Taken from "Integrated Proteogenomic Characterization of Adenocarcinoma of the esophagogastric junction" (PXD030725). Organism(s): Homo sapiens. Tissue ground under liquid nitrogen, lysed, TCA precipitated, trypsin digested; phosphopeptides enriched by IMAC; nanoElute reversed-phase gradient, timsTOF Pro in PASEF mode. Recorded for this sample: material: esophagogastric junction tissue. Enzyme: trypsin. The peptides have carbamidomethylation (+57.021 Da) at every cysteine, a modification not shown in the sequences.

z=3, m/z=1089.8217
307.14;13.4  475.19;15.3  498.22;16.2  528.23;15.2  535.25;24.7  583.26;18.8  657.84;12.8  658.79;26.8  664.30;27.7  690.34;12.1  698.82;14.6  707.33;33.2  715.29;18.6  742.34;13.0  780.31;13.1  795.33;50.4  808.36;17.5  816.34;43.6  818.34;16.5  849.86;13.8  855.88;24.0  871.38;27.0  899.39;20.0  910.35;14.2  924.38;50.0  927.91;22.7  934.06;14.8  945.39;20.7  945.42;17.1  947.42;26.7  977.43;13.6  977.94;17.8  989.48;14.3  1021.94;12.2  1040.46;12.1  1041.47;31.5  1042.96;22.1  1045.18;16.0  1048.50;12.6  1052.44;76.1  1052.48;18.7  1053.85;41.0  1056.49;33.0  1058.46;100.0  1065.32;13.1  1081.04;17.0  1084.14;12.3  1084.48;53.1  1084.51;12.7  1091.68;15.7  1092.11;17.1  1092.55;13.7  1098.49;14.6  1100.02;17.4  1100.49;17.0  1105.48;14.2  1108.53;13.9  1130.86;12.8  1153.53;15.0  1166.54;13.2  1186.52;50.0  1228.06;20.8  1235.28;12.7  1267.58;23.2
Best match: EPSSGQETEIQQVNSNCLTLQEMEDLCK
Conf.: high, 99%
Modified residues: only the fixed ones
Chemical formula: C131H215N37O54S3
Calculated monoisotopic mass: 3266.4377 Da
Mass error: +1.7 ppm
Intensity explained: 43%
Bond coverage: 15 of 27
Source protein: Probable ATP-dependent RNA helicase DDX60 (DDX60, Q8IY21)
Location: 283-310
Species: Homo sapiens
Residues the ladder does not order: E1-E7, N14-C17, L18-T19, D25-L26, C27-K28
Assigned peaks: b10 = 1058.46, y8 = 1052.44, y6 = 795.33, y7 = 924.38, b11 = 1186.52, b8 = 816.34, y17^2 = 1041.47, y5 = 664.30, y4 = 535.25, y15^2 = 927.91, b9 = 945.39, y9^2 = 583.26, b7 = 715.29, y19-17^2 = 1153.53, y18^2 = 1105.48, y16^2 = 977.43, y2 = 307.14, p-17^3 = 1084.14, y11^2 = 690.34, b10-18 = 1040.46